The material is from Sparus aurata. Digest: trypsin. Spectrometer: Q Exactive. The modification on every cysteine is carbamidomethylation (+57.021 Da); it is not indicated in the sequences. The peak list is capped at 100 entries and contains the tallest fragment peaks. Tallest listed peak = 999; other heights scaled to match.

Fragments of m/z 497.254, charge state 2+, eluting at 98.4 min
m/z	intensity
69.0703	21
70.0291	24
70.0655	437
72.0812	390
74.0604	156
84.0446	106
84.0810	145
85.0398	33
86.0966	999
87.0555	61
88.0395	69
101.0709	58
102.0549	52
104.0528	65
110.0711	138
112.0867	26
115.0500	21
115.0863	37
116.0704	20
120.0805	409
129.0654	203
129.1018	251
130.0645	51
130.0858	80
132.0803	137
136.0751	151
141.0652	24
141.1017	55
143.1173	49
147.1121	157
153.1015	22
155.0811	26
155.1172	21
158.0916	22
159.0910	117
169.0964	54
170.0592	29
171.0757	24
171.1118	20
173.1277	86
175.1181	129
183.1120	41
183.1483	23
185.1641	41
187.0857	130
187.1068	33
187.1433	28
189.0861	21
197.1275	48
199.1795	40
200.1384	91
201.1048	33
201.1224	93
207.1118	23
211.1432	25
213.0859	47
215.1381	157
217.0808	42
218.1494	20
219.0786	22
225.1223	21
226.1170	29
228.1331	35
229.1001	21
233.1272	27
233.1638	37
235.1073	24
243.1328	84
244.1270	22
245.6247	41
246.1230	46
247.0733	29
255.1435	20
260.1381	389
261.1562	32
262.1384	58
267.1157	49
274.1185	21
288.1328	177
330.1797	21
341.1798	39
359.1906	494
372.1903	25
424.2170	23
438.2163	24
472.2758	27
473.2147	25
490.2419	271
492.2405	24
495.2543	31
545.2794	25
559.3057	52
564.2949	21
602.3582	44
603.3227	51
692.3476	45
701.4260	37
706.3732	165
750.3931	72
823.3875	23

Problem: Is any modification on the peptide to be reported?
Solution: The answer is no.

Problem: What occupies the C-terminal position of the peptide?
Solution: Lysine, symbol K.

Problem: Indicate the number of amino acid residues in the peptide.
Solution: 8 residues in total.

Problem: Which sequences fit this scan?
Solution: TWFSIPDK
Conf.: 99%

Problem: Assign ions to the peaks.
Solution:
  86.0966 imm. L/I
  359.1906 y3+
  70.0655 imm. P
  120.0805 imm. F
  260.1381 a2+
  129.1018 y1-H2O+
  288.1328 b2+
  706.3732 y6+
  147.1121 y1+
  74.0604 a1+
  84.0810 imm. K-NH3
  159.0910 imm. W
  201.1224 int SI
  173.1277 int SI-CO
  130.0858 y1-NH3+
  88.0395 imm. D
  262.1384 y2+
  559.3057 y5+
  213.0859 int PD
  183.1120 int SI-H2O
  341.1798 y3-H2O+
  472.2758 y4+
  211.1432 int IP
  438.2163 y7-NH3++
  235.1073 int FS
  207.1118 int FS-CO
  183.1483 int IP-CO
  244.1270 y2-H2O+

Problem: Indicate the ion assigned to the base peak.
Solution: The ion observed at m/z 86.0966 is imm. L/I. It represents the immonium ion of leucine or isoleucine.